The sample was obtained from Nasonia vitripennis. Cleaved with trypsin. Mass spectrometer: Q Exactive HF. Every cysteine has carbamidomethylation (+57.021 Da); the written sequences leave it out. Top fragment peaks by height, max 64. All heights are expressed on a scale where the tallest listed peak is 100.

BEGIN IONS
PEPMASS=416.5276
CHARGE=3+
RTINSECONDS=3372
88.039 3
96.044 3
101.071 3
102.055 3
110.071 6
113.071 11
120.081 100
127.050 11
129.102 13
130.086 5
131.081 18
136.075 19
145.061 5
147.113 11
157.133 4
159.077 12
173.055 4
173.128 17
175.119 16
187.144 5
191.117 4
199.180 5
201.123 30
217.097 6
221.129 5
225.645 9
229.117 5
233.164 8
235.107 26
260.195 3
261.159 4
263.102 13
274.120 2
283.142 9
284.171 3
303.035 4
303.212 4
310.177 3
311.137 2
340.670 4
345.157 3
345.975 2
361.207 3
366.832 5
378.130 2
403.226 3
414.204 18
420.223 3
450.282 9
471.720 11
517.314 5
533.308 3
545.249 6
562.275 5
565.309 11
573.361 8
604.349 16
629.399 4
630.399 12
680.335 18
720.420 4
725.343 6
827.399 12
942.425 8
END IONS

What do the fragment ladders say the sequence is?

The precursor at m/z 416.5276, charge 3+, has a neutral mass of 1246.561 Da.

The y series goes from the C-terminus, and its starting value is water plus a proton (19.018):
y1 175.119: +156.101 = R
y2 303.212: +128.093 = K
y3 450.282: +147.070 = F
y4 565.309: +115.027 = D
y5 680.335: +115.026 = D
y6 827.399: +147.064 = F
y7 942.425: +115.026 = D
Last y ion to MH+: 305.14 = residues left unassigned

Reading, N- to C-terminus: [gap 305.14]DFDDFKR (unresolved stretches are given as masses).

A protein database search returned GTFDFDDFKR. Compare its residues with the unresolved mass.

Gap 305.14 -> GTF (305.138)
Peptide mass: 1246.562 Da (calculated).

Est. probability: 0.99
Fragment annotation: 88.039 [D immonium]; 120.081 [F immonium]; 131.081 [a2]; 159.077 [b2]; 175.119 [y1]; 225.645 [y3^2]; 235.107 [internal FD-CO]; 263.102 [internal FD]; 303.212 [y2]; 340.670 [y5^2]; 378.130 [internal DFD]; 414.204 [y6^2]; 450.282 [y3]; 471.720 [y7^2]; 545.249 [y8^2]; 565.309 [y4]; 680.335 [y5]; 827.399 [y6]; 942.425 [y7]